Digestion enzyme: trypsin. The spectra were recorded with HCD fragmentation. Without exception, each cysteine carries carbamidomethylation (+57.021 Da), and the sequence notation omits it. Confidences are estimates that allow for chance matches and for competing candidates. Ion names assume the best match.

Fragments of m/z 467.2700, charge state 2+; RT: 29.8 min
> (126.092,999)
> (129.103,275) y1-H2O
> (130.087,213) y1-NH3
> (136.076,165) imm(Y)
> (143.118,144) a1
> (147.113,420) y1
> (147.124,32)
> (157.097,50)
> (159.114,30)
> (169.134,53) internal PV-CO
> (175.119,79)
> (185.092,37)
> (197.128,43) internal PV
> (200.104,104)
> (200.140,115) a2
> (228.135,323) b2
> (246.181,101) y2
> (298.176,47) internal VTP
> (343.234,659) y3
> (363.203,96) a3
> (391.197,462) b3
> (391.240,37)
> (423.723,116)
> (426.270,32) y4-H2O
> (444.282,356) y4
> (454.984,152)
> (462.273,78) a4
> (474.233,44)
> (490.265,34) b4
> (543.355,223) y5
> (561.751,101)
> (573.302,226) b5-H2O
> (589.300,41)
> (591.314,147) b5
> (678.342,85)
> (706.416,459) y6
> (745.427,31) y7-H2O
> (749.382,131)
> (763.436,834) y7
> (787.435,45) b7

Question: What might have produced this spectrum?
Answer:
1. (ac)-KGYVTPVK | 90%

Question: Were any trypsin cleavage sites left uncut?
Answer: The number of missed sites is 1: after K1.